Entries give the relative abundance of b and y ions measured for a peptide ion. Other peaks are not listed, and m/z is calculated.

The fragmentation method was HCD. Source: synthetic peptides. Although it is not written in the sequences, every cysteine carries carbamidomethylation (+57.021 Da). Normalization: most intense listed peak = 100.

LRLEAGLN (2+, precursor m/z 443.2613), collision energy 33
133.061 100% [y1+];
246.145 4% [y2+];
270.192 4% [b2+];
383.277 2% [b3+];
512.319 15% [b4+];
583.356 8% [b5+];
640.378 85% [b6+];
753.462 39% [b7+]

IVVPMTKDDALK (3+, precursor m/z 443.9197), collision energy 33
147.113 22% [y1+];
213.160 25% [b2+];
260.197 7% [y2+];
331.234 8% [y3+];
446.261 6% [y4+];
461.239 7% [y8++];
509.766 100% [y9++];
559.300 14% [y10++];
561.288 9% [y5+];
608.834 2% [y11++];
689.383 9% [y6+];
790.430 36% [y7+];
921.471 27% [y8+];
1018.524 23% [y9+]

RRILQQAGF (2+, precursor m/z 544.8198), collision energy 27
166.086 82% [y1+];
223.108 100% [y2+];
294.145 27% [y3+];
313.210 16% [b2+];
334.222 37% [b5++];
398.251 74% [b6++];
422.203 28% [y4+];
426.294 10% [b3+];
433.770 94% [b7++];
462.280 98% [b8++];
539.378 11% [b4+];
550.262 12% [y5+];
663.346 5% [y6+];
667.436 11% [b5+];
795.495 5% [b6+];
932.531 9% [y8+]

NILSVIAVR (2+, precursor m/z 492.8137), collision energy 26
175.119 2% [y1+];
228.134 37% [b2+];
274.187 2% [y2+];
341.218 11% [b3+];
345.224 4% [y3+];
428.250 2% [b4+];
458.309 12% [y4+];
557.377 10% [y5+];
644.409 51% [y6+];
757.493 100% [y7+]